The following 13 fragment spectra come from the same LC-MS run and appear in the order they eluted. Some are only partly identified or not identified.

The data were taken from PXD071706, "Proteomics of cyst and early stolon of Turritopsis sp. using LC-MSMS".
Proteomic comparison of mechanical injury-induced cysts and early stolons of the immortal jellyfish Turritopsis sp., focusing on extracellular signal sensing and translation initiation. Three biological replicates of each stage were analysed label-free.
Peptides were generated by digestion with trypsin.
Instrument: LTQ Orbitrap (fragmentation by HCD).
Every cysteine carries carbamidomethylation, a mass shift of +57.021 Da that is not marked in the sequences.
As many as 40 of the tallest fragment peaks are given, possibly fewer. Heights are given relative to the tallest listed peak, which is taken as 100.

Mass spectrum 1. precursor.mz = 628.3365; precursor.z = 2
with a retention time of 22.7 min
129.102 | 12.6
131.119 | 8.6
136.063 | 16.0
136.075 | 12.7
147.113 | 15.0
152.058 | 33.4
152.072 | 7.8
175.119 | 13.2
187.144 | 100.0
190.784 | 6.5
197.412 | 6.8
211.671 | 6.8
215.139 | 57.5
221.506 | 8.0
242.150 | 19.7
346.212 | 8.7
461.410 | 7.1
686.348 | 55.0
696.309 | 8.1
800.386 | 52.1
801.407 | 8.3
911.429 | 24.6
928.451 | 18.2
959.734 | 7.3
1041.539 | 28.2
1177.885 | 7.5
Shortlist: no reliable match

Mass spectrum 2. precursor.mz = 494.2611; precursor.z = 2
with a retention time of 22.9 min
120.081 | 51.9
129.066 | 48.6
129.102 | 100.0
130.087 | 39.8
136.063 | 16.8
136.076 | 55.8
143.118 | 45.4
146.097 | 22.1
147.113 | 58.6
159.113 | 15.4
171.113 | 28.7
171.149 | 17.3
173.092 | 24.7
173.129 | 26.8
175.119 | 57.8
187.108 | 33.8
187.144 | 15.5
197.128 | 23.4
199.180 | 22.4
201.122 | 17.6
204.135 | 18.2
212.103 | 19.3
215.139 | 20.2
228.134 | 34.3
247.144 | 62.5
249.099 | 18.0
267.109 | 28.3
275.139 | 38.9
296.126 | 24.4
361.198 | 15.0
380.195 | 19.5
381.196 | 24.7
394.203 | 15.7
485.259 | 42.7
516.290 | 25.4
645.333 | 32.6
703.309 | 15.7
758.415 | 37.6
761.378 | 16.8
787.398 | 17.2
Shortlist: unassigned

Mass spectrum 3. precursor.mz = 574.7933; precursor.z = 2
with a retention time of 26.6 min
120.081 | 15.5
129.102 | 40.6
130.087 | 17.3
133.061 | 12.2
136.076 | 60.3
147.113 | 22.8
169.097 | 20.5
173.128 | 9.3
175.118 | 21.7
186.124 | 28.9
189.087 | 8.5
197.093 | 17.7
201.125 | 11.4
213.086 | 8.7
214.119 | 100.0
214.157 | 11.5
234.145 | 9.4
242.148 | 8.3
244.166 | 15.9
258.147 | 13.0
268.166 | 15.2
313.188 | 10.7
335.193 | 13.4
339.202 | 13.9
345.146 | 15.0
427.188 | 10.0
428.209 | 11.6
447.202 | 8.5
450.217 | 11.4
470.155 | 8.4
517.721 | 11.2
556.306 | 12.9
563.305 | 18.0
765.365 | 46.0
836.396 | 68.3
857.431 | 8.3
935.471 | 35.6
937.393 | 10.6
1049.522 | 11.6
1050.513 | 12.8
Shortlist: no reliable match

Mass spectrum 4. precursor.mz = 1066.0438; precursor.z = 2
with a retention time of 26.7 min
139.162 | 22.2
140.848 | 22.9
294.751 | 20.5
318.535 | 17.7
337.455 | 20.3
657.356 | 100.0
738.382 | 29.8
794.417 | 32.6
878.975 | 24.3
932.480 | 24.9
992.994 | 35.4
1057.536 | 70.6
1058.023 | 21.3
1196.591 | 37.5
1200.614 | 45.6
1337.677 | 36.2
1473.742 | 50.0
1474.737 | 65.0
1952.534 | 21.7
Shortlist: {"RDQN[+0.9840]YPGAIAIHHPNVAEK": "speculative, 30%", "RDQ[+0.9840]NYPGAIAIHHPNVAEK": "speculative, 25%"}
Too few site-determining ions to place the modification firmly.
Assigned peaks, assuming the first: 657.356 (y6), 794.417 (y7), 992.994 (b18++), 1057.536 (precursor-NH3++), 1200.614 (b11), 1337.677 (b12), 1474.737 (b13)

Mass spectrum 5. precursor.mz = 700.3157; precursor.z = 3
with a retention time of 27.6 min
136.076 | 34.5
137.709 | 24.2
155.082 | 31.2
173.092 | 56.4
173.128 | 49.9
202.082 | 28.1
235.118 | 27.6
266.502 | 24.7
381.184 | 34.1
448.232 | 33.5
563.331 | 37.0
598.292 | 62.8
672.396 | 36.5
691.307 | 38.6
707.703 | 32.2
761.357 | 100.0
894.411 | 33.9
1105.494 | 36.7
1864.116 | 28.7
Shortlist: {"GPEDVAKM[+15.9949]GITEYNNQCR at M+1": "speculative, 25%"}
Assigned peaks: 136.076 (Y immonium), 155.082 (b2), 691.307 (y5), 761.357 (b14++)

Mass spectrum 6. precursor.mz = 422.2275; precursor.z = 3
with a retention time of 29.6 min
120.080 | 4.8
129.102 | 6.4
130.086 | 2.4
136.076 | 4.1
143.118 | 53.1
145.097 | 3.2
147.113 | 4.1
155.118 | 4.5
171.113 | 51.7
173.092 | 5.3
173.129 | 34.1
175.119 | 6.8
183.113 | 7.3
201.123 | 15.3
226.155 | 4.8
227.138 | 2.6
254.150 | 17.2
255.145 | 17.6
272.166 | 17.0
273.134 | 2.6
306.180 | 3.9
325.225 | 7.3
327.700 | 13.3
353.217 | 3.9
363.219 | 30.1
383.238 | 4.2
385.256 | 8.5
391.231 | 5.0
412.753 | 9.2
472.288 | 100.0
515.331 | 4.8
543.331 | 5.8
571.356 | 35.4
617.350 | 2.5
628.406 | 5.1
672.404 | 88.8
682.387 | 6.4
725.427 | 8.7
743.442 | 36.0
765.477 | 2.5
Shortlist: no reliable match

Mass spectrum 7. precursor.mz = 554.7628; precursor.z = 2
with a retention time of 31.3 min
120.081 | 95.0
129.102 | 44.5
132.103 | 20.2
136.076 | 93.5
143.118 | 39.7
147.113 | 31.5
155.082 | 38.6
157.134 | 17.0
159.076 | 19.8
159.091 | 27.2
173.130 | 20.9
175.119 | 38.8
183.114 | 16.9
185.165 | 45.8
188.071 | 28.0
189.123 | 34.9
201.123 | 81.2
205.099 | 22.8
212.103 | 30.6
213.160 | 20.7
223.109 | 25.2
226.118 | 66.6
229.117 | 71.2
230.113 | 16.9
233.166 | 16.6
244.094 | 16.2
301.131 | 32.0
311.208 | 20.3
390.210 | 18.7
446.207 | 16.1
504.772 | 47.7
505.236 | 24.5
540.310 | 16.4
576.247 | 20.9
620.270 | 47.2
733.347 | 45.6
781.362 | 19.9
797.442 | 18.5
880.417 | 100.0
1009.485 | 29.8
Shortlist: unidentified

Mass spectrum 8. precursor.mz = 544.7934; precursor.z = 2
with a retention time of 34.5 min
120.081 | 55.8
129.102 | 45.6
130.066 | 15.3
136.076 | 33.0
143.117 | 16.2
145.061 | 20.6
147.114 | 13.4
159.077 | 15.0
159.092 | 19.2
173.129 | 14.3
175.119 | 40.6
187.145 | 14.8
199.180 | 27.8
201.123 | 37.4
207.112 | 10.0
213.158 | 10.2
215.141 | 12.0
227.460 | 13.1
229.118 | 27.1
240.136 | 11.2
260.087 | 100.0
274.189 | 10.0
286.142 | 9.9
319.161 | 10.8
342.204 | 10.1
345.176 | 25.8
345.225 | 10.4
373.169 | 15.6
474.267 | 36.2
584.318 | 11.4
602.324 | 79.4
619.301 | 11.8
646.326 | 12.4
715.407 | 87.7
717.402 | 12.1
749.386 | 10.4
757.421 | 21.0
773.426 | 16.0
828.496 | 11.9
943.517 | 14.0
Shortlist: {"SGDILQEAVR at M+1": "firm, 99%"}
Modifications: none
Assigned peaks: 145.061 (b2), 175.119 (y1), 201.123 (internal DI-CO), 229.118 (internal DI), 260.087 (b3), 274.189 (y2), 286.142 (internal GDI), 342.204 (internal DIL), 345.176 (a4), 345.225 (y3), 373.169 (b4), 474.267 (y4), 584.318 (y5-H2O), 602.324 (y5), 715.407 (y6), 828.496 (y7), 943.517 (y8)

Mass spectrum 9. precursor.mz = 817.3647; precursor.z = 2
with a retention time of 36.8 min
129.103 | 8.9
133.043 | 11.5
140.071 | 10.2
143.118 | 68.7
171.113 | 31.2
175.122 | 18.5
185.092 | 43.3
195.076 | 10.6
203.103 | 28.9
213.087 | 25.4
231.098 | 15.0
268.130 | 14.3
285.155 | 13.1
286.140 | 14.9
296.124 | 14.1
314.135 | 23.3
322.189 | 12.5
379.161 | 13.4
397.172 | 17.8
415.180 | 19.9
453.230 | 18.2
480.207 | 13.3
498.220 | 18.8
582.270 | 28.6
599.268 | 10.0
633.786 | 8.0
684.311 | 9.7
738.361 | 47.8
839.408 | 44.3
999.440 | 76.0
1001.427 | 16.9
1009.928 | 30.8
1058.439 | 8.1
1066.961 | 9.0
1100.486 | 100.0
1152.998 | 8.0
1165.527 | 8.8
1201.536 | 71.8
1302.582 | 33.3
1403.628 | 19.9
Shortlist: no peptide assigned

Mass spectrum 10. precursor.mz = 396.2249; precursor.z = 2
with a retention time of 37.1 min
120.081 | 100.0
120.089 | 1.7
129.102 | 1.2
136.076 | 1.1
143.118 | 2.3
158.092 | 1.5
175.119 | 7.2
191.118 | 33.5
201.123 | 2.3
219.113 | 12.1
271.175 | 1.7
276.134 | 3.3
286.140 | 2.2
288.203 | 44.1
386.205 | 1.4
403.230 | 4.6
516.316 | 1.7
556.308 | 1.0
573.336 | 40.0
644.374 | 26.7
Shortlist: unknown

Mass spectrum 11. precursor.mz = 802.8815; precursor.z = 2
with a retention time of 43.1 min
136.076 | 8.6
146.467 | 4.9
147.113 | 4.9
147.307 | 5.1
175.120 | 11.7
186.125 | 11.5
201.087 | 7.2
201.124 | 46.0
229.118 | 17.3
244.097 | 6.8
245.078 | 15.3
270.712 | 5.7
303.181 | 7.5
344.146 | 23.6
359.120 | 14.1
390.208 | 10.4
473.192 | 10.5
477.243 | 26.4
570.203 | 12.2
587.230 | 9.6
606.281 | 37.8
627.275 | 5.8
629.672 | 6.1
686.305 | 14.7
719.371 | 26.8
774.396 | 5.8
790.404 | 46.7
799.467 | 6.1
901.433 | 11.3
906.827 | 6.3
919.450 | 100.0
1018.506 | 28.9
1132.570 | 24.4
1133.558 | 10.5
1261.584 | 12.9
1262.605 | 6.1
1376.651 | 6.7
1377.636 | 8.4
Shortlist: {"DLDENTE[+14.0157]ALESAQR": "tentative, 45%", "DLDENTEALE[+14.0157]SAQR": "tentative, 40%"}
Too few site-determining ions to place the modification firmly.
Assigned peaks, assuming the first: 175.120 (y1), 201.124 (a2), 229.118 (b2), 303.181 (y2), 344.146 (b3), 359.120 (internal DEN), 473.192 (b4), 570.203 (b5-NH3), 587.230 (b5), 774.396 (y7), 1018.506 (y9), 1132.570 (y10), 1261.584 (y11), 1376.651 (y12)

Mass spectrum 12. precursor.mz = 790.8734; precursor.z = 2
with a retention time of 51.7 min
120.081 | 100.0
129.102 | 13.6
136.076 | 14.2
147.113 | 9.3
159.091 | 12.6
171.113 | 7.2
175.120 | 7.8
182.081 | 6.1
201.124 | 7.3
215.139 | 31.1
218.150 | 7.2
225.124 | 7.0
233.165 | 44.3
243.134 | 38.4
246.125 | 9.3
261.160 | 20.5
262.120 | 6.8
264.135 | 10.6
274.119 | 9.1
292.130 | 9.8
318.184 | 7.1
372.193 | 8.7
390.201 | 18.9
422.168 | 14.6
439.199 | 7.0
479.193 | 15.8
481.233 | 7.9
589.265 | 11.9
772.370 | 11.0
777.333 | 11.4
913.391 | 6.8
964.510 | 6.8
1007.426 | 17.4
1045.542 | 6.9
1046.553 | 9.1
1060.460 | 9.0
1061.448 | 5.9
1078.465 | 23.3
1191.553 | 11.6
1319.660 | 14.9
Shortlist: {"ELFIATEGMHTGQF": "good, 90%"}
Modifications: none
Assigned peaks: 120.081 (F immonium), 215.139 (a2), 225.124 (b2-H2O), 233.165 (internal LF-CO), 243.134 (b2), 261.160 (internal LF), 372.193 (b3-H2O), 390.201 (b3), 589.265 (y5), 777.333 (y7), 1007.426 (y9), 1060.460 (y10-H2O), 1061.448 (y10-NH3), 1078.465 (y10), 1191.553 (y11)

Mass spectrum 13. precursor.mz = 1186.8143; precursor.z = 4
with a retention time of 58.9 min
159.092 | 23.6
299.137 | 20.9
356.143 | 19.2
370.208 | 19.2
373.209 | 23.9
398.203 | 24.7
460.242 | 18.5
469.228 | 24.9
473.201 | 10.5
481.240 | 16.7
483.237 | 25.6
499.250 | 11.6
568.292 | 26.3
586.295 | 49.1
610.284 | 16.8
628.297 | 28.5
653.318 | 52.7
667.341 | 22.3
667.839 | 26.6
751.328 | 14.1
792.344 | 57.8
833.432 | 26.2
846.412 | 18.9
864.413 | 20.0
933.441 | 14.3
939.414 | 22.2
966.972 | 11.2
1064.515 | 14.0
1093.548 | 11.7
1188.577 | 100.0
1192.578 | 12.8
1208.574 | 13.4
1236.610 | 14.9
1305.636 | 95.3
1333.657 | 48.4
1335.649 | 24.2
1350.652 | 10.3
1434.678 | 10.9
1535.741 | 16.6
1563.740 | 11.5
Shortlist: {"HHFEGGKSVFELSTQHHHDHLVCLDCGEVIEFSDDVIEQR at M+1": "tentative, 40%", "SESEVYGRPPHAEDQSFLDFSAQDEEIVFPGRARVSGYASSVK": "speculative, 10%"}
More than one sequence is compatible with the scan.
Assigned peaks, assuming the first: 481.240 (y8++), 610.284 (y10-H2O++), 628.297 (b11++), 1350.652 (y11)